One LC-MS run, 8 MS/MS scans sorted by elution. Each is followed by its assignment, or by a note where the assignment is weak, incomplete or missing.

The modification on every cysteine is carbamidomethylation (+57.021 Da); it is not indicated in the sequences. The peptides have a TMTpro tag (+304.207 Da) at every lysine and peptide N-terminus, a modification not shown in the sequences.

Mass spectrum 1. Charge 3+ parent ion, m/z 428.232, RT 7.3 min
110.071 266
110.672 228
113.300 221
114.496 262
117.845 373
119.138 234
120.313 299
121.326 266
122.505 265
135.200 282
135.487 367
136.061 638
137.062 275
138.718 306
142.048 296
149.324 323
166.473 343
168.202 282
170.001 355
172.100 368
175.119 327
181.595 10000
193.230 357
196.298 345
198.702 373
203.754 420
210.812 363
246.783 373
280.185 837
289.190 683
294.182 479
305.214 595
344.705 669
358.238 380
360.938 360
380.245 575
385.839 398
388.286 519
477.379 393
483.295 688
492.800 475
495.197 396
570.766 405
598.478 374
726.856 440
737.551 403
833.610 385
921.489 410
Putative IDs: no reliable match

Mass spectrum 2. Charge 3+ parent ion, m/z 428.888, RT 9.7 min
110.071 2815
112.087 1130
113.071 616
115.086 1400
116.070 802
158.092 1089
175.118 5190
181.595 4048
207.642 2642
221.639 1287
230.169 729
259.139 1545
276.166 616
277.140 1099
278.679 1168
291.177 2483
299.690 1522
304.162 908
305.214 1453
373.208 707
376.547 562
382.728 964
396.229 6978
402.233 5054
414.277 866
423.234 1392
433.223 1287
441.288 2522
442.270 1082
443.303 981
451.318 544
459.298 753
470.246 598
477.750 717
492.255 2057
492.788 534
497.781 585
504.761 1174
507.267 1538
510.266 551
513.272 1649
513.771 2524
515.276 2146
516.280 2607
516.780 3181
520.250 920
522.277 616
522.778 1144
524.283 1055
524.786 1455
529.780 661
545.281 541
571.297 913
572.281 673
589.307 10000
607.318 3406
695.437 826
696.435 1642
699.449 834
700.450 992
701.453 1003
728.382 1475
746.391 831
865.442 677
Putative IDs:
  HRPS[Phospho]FTR: high
Matched intensity: 41% | Source protein: Cordon-bleu protein-like 1 (Cobll1, Q3UMF0) | Residues: 310-316 | Protein's organism: Mus musculus
Assignments: 110.071 (immonium H); 112.087 (immonium R-NH3); 158.092 (y1-NH3+); 175.118 (y1+); 221.639 (b1++); 259.139 (y2-NH3+); 276.166 (y2+); 291.177 (b2-NH3++); 299.690 (b2++); 305.214 (whole tag); 373.208 (y6-H3PO4++); 382.728 (b4-H3PO4++); 396.229 (precursor-H3PO4+++); 414.277 (a1+); 423.234 (y3+); 442.270 (b1+); 492.255 (y4-H3PO4+); 589.307 (y5-H3PO4+)

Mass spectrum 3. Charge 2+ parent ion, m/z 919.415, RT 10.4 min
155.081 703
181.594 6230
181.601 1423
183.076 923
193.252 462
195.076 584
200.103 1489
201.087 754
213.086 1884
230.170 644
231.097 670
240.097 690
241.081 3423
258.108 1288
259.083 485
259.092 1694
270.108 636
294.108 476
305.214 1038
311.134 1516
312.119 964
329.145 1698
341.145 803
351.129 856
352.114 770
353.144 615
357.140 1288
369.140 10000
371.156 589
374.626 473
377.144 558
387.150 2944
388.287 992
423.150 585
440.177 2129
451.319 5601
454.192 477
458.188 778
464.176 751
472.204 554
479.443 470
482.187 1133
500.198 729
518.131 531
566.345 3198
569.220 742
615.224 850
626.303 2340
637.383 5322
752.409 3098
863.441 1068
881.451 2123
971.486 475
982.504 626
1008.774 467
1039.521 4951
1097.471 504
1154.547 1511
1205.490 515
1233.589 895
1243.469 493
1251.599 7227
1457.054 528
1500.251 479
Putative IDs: unassigned

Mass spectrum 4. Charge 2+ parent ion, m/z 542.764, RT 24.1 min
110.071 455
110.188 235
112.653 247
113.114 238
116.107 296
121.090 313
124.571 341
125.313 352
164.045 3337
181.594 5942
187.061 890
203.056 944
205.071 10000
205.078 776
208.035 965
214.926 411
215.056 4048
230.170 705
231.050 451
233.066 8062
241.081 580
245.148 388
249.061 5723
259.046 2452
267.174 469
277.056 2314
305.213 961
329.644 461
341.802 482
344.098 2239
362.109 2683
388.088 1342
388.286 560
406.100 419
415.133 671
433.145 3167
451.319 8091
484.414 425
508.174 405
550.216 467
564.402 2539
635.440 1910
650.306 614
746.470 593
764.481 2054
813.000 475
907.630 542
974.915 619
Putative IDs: none found

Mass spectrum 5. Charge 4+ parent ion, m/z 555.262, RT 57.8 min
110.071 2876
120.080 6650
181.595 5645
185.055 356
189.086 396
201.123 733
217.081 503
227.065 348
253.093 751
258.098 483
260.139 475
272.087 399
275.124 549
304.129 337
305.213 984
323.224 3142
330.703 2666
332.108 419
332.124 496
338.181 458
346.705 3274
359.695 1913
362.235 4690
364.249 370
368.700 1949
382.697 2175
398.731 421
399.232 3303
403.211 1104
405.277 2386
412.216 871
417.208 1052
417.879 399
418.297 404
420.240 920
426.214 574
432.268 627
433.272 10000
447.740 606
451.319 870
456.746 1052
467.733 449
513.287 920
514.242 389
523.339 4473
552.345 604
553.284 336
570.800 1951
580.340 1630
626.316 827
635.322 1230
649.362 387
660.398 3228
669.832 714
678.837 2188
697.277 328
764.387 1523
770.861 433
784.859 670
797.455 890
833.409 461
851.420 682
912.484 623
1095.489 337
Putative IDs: no reliable match

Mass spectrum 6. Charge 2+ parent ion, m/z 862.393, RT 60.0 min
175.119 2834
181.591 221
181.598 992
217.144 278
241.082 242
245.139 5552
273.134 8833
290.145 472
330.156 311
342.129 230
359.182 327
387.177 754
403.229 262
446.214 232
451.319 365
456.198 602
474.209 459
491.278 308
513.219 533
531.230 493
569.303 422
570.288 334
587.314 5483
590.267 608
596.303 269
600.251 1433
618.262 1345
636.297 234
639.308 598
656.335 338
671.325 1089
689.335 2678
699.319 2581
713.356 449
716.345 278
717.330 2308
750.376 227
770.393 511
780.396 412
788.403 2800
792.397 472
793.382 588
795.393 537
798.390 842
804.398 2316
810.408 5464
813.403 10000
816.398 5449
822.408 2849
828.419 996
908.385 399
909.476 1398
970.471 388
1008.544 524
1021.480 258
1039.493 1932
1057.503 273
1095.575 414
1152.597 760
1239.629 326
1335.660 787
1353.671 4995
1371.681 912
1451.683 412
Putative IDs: not identified

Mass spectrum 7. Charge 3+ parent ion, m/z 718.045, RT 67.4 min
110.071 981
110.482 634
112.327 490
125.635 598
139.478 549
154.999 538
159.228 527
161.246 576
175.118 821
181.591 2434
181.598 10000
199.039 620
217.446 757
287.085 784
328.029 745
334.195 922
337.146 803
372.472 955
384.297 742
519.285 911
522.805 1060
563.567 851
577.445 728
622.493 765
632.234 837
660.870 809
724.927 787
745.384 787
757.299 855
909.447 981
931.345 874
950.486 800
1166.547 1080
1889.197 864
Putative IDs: unknown

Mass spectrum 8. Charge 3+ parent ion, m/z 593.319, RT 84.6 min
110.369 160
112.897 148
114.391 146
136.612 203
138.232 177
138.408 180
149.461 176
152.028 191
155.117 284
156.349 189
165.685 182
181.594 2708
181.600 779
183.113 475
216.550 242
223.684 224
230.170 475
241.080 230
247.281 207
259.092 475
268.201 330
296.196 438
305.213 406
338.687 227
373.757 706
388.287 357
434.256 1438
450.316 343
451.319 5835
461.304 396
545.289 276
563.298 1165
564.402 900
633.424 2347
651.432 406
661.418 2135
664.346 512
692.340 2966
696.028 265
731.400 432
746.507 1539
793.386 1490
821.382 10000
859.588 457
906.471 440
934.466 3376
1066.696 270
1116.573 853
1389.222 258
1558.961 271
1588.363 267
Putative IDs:
  EEEELIS[Phospho]LK: very high
Matched intensity: 73% | Source protein: Troponin T, cardiac muscle (Tnnt2, P50752) | Residues: 129-137 | Protein's organism: Mus musculus
Assignments: 241.080 (int. EE-H2O); 259.092 (int. EE); 305.213 (whole tag); 373.757 (y4-H3PO4++); 434.256 (b1+); 451.319 (y1+); 545.289 (b2-H2O+); 563.298 (b2+); 564.402 (y2+); 633.424 (y3-H3PO4+); 664.346 (a3+); 692.340 (b3+); 731.400 (y3+); 746.507 (y4-H3PO4+); 793.386 (a4+); 821.382 (b4+); 859.588 (y5-H3PO4+); 906.471 (a5+); 934.466 (b5+); 1116.573 (b7-H3PO4+)

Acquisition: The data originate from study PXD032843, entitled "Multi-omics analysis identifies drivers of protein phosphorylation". organism=Mus musculus. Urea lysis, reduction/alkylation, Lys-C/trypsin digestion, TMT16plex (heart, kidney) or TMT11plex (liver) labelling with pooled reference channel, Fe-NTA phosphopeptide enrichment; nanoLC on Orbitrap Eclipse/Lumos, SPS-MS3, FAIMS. Experimental condition: strain: Collaborative Cross strains (mixed in multiplex); material: heart; treatment: fasted 6 hours; extract: Fe-NTA phosphopeptide enrichment; multiplexed samples: male and female mice of 58 Collaborative Cross strains plus pooled reference. Protein cleavage by trypsin. The peptide ions were fragmented by HCD.